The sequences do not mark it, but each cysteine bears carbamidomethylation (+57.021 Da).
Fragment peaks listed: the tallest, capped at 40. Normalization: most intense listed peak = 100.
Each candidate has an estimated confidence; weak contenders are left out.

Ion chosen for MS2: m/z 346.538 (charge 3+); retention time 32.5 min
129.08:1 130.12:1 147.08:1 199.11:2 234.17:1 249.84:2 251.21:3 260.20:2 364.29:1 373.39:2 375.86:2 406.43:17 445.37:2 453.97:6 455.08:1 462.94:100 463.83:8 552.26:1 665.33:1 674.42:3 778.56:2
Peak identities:
- y(2)+, 260.20
- b(3)+, 364.29
- y(7)++, 406.43
- y(8)-H2O++, 453.97
- y(8)++, 462.94
- b(6)+, 665.33
- y(6)+, 674.42
Putative peptide: ILHEGDIIK (99%)
Modified residues: none | Backbone bonds with an ion: 5 of 8 | Measured neutral mass: 1036.592 Da | Residues the ladder does not order: E4-D6, I8-K9

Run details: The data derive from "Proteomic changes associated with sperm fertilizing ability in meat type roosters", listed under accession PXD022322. The sample under study is from Gallus gallus. Protein cleavage by trypsin. MS/MS acquired on LTQ Orbitrap Velos. Fragment tolerance: 0.5 m/z.